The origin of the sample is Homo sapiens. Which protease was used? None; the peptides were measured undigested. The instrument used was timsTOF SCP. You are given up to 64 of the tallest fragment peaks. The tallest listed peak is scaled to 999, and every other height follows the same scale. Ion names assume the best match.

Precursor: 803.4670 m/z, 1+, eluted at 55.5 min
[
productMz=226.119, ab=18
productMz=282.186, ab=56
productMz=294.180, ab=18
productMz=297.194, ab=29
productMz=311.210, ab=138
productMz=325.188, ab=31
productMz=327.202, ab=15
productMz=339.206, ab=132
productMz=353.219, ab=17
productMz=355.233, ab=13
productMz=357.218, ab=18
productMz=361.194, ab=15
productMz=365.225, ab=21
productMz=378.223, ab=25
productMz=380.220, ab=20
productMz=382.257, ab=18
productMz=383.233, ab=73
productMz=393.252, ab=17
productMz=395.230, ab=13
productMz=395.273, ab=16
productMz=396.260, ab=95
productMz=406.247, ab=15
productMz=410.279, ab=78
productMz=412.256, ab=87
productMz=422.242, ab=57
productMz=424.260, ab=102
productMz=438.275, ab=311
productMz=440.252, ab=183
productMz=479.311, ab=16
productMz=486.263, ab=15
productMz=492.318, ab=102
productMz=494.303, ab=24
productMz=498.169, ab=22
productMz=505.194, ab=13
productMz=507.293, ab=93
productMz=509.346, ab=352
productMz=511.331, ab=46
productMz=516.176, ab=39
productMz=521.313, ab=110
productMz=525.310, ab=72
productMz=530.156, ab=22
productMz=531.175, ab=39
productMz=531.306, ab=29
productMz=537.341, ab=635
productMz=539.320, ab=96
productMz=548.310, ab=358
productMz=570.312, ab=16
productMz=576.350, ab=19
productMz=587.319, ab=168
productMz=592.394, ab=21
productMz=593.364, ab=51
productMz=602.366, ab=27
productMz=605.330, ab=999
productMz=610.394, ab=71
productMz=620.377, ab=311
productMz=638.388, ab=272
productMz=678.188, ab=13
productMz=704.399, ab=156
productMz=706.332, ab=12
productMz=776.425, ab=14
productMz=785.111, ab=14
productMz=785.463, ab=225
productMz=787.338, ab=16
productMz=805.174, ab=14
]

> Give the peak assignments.
y(6) (605.330), b(6) (537.341), y(5) (548.310), a(6) (509.346), b(7)-18 (620.377), b(7) (638.388), precursor-18 (785.463), y(6)-18 (587.319), y(7) (704.399), int(GPAL) (339.206), b(5) (424.260), a(5) (396.260), int(PALT) (383.233), a(7) (610.394), int(PAL) (282.186), int(VGPA) (325.188), y(3) (380.220), int(GPA) (226.119), b(4) (353.219), b(5)-18 (406.247)

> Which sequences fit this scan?
VVGPALTF [0.99]

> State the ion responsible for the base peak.
The ion observed at m/z 605.330 is y(6). It represents the last 6 residues (GPALTF), charge 1+.